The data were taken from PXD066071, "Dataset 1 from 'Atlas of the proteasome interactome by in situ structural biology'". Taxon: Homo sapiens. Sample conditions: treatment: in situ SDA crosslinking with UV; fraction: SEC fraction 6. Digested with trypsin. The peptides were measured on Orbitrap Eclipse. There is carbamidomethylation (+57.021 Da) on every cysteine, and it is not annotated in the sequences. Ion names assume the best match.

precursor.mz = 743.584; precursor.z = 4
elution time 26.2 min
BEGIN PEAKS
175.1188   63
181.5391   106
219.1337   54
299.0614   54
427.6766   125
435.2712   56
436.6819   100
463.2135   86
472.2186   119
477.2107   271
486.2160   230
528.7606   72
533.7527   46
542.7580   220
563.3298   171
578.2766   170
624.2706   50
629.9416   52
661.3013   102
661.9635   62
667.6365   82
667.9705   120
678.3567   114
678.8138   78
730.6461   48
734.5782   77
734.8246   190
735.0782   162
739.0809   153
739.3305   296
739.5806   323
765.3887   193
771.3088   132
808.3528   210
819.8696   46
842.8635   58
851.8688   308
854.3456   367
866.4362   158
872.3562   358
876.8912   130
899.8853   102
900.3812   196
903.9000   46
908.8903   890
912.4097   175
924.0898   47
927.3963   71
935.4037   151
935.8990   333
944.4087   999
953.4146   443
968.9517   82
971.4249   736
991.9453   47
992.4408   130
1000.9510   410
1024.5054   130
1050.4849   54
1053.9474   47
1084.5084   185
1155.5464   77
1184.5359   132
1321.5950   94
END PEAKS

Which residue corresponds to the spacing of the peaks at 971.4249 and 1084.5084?
The observed gap, 113.0835, agrees with the residue mass of leucine or isoleucine (L/I), 113.0841.

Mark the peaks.
| m/z | ion |
|---|---|
| 944.4087 | y16 2+ |
| 908.8903 | y15 2+ |
| 971.4249 | b9 |
| 953.4146 | b9-H2O |
| 1000.9510 | y17 2+ |
| 854.3456 | b8-H2O |
| 872.3562 | b8 |
| 935.8990 | y16-NH3 2+ |
| 739.5806 | parent-NH3 4+ 13C |
| 851.8688 | y14 2+ |
| 739.3305 | parent-NH3 4+ |
| 477.2107 | b9-H2O 2+ |
| 486.2160 | b9 2+ |
| 542.7580 | b10 2+ |
| 808.3528 | y13 2+ |
| 900.3812 | y15-NH3 2+ |
| 765.3887 | y6 |
| 734.8246 | y12 2+ |
| 1084.5084 | b10 |
| 912.4097 | y16-CH4SO 2+ |
| 563.3298 | y4 |
| 578.2766 | b11 2+ |
| 866.4362 | y7 |
| 739.0809 | parent-H2O 4+ |
| 935.4037 | y16-H2O 2+ |
| 771.3088 | b7 |
| 1184.5359 | y10 |
| 1024.5054 | y9 |
| 992.4408 | y17-NH3 2+ |
| 876.8912 | y15-CH4SO 2+ |
| 427.6766 | b8-H2O 2+ |
| 667.9705 | y17 3+ 13C |
| 678.3567 | y5 |
| 661.3013 | y11 2+ |
| 899.8853 | y15-H2O 2+ |
| 436.6819 | b8 2+ |
| 1321.5950 | y11 |
| 968.9517 | y17-CH4SO 2+ |
| 667.6365 | y17 3+ |
| 678.8138 | b13 2+ |
| 1155.5464 | b11 |
| 175.1188 | y1 |
| 842.8635 | y14-H2O 2+ |
| 435.2712 | y3 |
| 1050.4849 | y18 2+ |
| 629.9416 | y16 3+ |
| 991.9453 | y17-H2O 2+ |
| 819.8696 | y14-CH4SO 2+ |
| 533.7527 | b10-H2O 2+ |

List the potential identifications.
N[Deamidated]SVCHTATVIANSFM[Oxidation]HCGTTSDQFLR
Assignment confidence: strong